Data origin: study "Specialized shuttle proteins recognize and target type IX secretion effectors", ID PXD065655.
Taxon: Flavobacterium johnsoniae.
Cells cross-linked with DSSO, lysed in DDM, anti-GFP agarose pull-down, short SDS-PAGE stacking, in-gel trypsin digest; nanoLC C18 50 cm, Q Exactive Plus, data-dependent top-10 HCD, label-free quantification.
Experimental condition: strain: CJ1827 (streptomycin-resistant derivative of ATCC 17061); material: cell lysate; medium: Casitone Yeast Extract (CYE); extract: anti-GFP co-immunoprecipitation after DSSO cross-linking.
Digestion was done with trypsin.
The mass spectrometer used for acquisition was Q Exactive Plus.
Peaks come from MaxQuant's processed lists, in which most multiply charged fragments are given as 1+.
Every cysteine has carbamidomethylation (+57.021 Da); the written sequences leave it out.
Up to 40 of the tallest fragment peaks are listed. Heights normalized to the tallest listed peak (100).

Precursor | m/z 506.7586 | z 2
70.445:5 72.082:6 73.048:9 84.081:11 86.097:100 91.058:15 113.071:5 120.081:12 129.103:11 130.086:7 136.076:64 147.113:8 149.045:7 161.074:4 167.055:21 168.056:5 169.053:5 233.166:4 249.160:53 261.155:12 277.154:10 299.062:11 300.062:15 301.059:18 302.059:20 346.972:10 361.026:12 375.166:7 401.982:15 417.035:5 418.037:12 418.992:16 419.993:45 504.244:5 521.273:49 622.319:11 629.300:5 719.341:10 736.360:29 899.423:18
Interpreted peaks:
| m/z | ion |
|---|---|
| 147.11 | y1 |
| 261.16 | y2 |
| 521.27 | y4 |
| 622.32 | y5 |
| 736.36 | y6 |
| 899.42 | y7 |
| 277.15 | b2 |
| 129.10 | y1-H2O |
| 130.09 | y1-NH3 |
| 504.24 | y4-NH3 |
| 719.34 | y6-NH3 |
| 249.16 | a2 |
| 375.17 | int PYN |
| 84.08 | immonium K-NH3 |
| 86.10 | immonium L/I |
| 136.08 | immonium Y |
Best candidate: IYNTPYNK, 99%
Mods: none
Calculated monoisotopic mass: 1011.5025 Da
Precursor error: +0.1 ppm
Intensity explained: 59%
Backbone bonds with an ion: 6 of 7
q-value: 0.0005
Stretches of unproven order: P5-Y6